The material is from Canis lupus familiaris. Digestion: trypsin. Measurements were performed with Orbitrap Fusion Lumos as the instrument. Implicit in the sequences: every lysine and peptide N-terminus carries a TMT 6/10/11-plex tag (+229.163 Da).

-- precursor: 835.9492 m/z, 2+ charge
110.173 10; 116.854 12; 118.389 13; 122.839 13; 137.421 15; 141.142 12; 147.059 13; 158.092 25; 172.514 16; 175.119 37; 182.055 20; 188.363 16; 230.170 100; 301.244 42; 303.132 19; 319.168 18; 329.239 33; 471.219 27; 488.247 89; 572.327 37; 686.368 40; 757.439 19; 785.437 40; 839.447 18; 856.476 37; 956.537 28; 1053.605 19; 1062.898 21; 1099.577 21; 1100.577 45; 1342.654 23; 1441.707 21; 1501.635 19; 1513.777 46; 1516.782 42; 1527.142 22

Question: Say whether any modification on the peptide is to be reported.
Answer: The answer is no.

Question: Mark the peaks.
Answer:
- 175.119: y1
- 488.247: y4
- 1099.577: y10
- 1342.654: y13
- 329.239: b1
- 572.327: b4
- 686.368: b5
- 785.437: b6
- 856.476: b7
- 158.092: y1-NH3
- 471.219: y4-NH3
- 839.447: b7-NH3
- 301.244: a1
- 757.439: a6
- 230.170: tag ion

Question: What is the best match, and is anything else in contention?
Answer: VGADNVAVVEPSER
Posterior probability: 99%

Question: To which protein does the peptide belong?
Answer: Sulfide:quinone oxidoreductase, mitochondrial (SQOR, A0A8C0RIL1), residues 66 to 79.

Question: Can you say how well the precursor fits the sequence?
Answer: Taking 835.9492 as the calculated m/z, the error equals 0.0 ppm.

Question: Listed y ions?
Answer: y1, y4, y10 and y13.